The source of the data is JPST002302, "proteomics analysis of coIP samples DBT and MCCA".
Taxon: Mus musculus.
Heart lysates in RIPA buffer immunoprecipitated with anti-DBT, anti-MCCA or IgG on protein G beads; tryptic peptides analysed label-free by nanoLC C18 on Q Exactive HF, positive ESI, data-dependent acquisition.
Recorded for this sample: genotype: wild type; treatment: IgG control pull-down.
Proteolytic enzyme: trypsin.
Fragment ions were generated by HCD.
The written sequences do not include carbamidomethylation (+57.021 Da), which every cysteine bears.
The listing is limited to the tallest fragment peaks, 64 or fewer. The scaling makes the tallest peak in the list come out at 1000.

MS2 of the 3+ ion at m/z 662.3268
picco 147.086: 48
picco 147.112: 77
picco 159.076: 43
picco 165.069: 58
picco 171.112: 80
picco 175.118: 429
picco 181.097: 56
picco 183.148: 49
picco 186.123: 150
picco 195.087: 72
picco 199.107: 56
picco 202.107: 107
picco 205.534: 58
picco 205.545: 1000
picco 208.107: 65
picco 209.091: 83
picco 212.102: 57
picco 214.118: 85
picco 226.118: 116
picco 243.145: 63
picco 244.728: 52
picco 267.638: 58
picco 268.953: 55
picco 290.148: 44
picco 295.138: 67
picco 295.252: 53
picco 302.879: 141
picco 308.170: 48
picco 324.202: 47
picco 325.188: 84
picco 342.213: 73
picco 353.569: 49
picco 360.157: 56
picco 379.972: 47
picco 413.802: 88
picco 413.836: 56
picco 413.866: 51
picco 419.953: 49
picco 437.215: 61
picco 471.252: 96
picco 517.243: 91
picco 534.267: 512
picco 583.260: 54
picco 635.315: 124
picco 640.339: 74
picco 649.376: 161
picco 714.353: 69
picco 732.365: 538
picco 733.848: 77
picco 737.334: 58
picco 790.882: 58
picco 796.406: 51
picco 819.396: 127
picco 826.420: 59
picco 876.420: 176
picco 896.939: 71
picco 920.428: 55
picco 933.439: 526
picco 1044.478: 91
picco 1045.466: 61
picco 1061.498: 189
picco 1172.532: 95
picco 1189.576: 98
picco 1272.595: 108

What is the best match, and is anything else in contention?
KNVLGHM(+15.99)QQGGSPTPFDR (prob. 99%)

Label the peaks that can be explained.
171.112 internal LG | 175.118 y1 | 181.097 internal PT-H2O | 186.123 internal NV-CO | 195.087 internal GH | 199.107 internal PT | 214.118 internal NV | 226.118 b2-NH3 | 243.145 b2 | 267.638 y4++ | 290.148 y2 | 308.170 internal LGH | 324.202 b3-H2O | 325.188 b6++ | 342.213 b3 | 360.157 internal PFD | 437.215 y3 | 517.243 y4-NH3 | 534.267 y4 | 635.315 y5 | 649.376 b6 | 714.353 y6-H2O | 732.365 y6 | 737.334 y13++ | 796.406 b7 | 819.396 y7 | 876.420 y8 | 920.428 y17-NH3++ | 933.439 y9 | 1044.478 y10-NH3 | 1061.498 y10 | 1172.532 y11-NH3 | 1272.595 y12-CH4SO

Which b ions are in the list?
b2, b3, b6 and b7.

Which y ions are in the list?
y1, y2, y3, y4, y5, y6, y7, y8, y9, y10 and y13.

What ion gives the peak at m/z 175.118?
The ion y1 accounts for m/z 175.118: the last residue (R), charge 1+.